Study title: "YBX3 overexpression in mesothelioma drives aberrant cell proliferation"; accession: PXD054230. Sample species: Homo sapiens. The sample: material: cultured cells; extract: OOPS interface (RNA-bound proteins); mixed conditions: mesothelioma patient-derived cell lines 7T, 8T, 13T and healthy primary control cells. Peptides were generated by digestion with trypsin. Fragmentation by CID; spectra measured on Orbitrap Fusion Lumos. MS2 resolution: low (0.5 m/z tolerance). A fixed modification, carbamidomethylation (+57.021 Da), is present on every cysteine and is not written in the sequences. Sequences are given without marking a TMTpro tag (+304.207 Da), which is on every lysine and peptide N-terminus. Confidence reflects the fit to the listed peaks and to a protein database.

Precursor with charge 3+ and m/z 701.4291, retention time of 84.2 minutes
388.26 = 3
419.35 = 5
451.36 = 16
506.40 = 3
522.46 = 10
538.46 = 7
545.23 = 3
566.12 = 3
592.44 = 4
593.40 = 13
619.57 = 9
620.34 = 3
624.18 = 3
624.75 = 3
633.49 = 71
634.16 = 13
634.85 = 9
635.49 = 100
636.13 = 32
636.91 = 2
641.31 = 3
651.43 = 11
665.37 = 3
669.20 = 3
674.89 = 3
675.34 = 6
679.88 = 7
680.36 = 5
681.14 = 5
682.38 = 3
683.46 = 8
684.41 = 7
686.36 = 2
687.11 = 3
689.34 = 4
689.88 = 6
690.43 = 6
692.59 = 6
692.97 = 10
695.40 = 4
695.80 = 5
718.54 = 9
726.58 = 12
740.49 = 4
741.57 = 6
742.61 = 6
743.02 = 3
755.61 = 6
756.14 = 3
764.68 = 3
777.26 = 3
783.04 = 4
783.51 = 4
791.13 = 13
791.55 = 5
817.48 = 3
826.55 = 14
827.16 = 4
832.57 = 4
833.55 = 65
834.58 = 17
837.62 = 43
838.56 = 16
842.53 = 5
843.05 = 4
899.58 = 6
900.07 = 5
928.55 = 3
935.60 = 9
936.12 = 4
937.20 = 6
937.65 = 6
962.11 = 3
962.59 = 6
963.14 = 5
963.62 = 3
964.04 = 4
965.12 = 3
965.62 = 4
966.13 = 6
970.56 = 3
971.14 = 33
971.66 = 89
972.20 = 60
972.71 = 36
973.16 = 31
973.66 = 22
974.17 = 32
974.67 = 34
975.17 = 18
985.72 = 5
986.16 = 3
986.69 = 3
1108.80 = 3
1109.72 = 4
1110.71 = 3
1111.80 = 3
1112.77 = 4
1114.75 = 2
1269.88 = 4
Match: NSLVDKPFAAK (0.99)
Elemental formula: C78[13C]21H163N17[15N]6O25 | Monoisotopic mass: 2101.2717 Da | Mass error: -3.0 ppm | Intensity explained: 37% | Protein: Four and a half LIM domains protein 2 (FHL2, Q14192) | Taxon: Homo sapiens | Measured neutral mass: 2101.265 Da | Stretches of unproven order: N1-S2
Interpreted peaks: y1 (451.36), y2 (522.46), y3 (593.40), y4 (740.49), y5 (837.62), y6 (1269.88), y6^2 (635.49), y7^2 (692.97), y8^2 (742.61), b2 (506.40), b3 (619.57), b4 (718.54), b5 (833.55), b6^2 (633.49), b9^2 (791.13), b10^2 (826.55), b5+i (834.58), y5+i (838.56)